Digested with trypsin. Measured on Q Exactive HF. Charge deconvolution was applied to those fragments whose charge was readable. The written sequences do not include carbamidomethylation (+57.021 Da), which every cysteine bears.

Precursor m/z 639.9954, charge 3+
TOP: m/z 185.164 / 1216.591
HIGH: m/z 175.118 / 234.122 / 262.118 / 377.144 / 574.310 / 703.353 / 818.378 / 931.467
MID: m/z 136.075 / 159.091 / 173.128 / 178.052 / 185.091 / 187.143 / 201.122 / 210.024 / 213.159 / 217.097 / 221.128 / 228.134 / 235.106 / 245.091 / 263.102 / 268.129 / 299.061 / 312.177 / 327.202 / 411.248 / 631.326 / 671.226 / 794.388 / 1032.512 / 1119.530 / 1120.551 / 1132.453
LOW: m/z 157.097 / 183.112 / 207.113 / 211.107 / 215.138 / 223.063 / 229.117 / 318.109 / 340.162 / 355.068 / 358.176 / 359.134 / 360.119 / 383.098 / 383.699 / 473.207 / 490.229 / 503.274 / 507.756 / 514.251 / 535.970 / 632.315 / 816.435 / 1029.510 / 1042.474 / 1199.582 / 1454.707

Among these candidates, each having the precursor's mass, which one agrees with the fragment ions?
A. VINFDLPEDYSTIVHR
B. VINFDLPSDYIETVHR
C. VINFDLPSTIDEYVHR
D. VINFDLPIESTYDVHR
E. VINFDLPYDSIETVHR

C: VINFDLPSTIDEYVHR. b and y ions matched to peaks: 7 for A, 8 for B, 12 for C, 7 for D and 7 for E.

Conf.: firm
Marked peaks:
136.075,imm. Y
157.097,internal PS-CO
175.118,y1
185.091,internal PS
185.164,a2
187.143,internal TI-CO
201.122,internal DL-CO
213.159,b2
215.138,internal TI
228.134,internal IN
229.117,internal DL
234.122,internal NF-CO
235.106,internal FD-CO
262.118,internal NF
263.102,internal FD
312.177,y2
327.202,b3
377.144,internal NFD
411.248,y3
490.229,internal INFD
507.756,y8-H2O^2
514.251,internal PSTID
574.310,y4
703.353,y5
818.378,y6
931.467,y7
1032.512,y8
1119.530,y9
1199.582,y10-NH3
1216.591,y10